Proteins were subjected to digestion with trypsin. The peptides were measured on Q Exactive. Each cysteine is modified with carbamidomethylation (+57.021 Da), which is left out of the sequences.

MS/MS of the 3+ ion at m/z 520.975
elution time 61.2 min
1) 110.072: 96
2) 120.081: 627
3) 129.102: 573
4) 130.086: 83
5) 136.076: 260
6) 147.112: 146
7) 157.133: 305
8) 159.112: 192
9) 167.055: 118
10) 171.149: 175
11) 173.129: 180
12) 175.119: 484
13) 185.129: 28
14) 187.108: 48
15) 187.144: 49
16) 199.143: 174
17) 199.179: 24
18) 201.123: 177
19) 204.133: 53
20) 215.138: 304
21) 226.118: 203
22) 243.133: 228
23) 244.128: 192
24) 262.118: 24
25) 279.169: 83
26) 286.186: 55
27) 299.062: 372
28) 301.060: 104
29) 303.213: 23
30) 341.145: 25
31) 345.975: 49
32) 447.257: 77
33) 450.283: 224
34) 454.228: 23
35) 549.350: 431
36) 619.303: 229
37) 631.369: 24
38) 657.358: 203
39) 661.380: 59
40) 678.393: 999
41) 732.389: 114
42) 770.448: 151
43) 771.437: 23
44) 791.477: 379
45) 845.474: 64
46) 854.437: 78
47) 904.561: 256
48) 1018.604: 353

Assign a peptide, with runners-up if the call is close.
{"LSVDKNLIEVFKR": "almost certain"}

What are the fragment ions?
| m/z | ion |
|---|---|
| 175.119 | y(1) |
| 303.213 | y(2) |
| 450.283 | y(3) |
| 549.350 | y(4) |
| 678.393 | y(5) |
| 791.477 | y(6) |
| 904.561 | y(7) |
| 1018.604 | y(8) |
| 631.369 | y(10)(2+) |
| 201.123 | b(2) |
| 657.358 | b(6) |
| 770.448 | b(7) |
| 286.186 | y(2)-NH3 |
| 173.129 | a(2) |
| 159.112 | internal SV-CO |
| 187.108 | internal SV |
| 215.138 | internal IE-CO |
| 243.133 | internal IE |
| 244.128 | internal DK |
| 120.081 | immonium F |

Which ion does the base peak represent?
m/z 678.393 is assigned as y(5), that is, the last 5 residues (EVFKR), charge 1+.

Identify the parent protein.
ATPase 7, plasma membrane-type (AHA7, Q9LY32), residues 342 to 354 (shared; other genes: 2).

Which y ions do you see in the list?
y1, y2, y3, y4, y5, y6, y7, y8 and y10.